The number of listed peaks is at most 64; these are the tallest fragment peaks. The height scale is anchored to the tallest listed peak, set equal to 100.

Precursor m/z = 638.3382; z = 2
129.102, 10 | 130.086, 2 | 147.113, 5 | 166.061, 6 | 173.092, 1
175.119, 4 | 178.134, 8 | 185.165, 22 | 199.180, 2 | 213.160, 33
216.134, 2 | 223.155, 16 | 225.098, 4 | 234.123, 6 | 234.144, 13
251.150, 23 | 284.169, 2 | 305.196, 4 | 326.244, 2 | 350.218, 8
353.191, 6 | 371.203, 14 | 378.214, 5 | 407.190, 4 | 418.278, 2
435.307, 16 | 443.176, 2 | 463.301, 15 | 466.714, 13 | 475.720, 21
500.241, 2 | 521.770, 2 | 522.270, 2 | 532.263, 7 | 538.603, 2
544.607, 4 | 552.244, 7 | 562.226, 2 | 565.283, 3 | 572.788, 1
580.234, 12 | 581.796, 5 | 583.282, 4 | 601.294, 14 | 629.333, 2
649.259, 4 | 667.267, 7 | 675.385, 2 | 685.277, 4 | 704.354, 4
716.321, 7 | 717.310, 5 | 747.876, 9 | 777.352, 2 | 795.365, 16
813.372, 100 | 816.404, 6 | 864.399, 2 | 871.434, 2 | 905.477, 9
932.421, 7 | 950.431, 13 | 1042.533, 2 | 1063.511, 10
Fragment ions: 147.113 y1 +K; 234.144 y2 +S; 371.203 y3 +H; 500.241 y4 +E; 601.294 y5 +T; 716.321 y6 +D; 813.372 y7 +P; 407.190 y7^2; 950.431 y8 +H; 475.720 y8^2; 1063.511 y9 +L; 532.263 y9^2; 581.796 y10^2 +V; 213.160 b2 +IV; 326.244 b3 +L; 463.301 b4 +H; 675.385 b6 +PD; 905.477 b8 +TE; 1042.533 b9 +H; 521.770 b9^2; 565.283 b10^2 +S; 129.102 y1-H2O; 130.086 y1-NH3; 216.134 y2-H2O; 353.191 y3-H2O; 583.282 y5-H2O; 795.365 y7-H2O; 932.421 y8-H2O; 466.714 y8-H2O^2; 572.788 y10-H2O^2; 185.165 a2; 435.307 a4; 629.333 prec-H2O^2; 223.155 internal-LH-CO; 225.098 internal-HS; 251.150 internal-LH; 350.218 internal-VLH; 443.176 internal-PDTE; 580.234 internal-PDTEH; 667.267 internal-PDTEHS; 522.270 b9^2 isotope
Proposed peptide: IVLHPDTEHSK (almost certain, 99%)
Mods: none; Monoisotopic mass: 1274.6619 Da; Mass error: -0.0 ppm; Matched intensity: 84%; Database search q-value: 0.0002; Protein's organism: Homo sapiens; Precursor neutral mass: 1274.662 Da; Residues whose order the peaks leave open: none

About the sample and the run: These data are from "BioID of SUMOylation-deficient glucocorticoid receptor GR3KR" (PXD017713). In terms of species, the sample is from Homo sapiens. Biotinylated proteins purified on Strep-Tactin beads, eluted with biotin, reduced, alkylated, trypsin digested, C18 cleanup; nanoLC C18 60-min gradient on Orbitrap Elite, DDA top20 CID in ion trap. Digested with trypsin. Note that the data were acquired on LTQ Orbitrap Elite with HCD fragmentation.